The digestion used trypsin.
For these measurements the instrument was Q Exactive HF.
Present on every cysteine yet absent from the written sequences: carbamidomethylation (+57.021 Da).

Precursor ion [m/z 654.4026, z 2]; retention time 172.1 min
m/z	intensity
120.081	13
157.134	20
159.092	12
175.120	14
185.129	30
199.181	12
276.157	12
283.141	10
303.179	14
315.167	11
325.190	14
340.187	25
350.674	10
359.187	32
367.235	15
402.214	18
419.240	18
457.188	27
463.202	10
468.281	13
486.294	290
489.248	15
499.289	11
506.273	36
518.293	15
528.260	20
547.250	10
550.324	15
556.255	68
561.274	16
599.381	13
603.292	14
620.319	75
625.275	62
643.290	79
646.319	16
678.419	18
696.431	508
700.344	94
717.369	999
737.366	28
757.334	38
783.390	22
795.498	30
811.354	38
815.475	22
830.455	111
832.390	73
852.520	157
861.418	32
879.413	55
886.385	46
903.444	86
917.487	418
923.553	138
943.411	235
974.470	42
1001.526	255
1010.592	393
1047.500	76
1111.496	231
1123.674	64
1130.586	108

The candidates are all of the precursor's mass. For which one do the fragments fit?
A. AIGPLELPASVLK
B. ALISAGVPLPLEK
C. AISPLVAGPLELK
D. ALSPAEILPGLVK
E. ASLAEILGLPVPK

B
In terms of matched b and y ions, the counts are 2 for A, 10 for B, 3 for C, 2 for D and 0 for E.

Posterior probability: 99%
What each peak is: a2 (157.134); b2 (185.129); y2 (276.157); internal SAGV (315.167); internal AGVP (325.190); internal PLE (340.187); b4-H2O (367.235); y4-H2O (468.281); y4 (486.294); internal PLPLE (550.324); y5 (599.381); y6-H2O (678.419); y6 (696.431); y7 (795.498); y8 (852.520); y9 (923.553); y10 (1010.592); y11 (1123.674)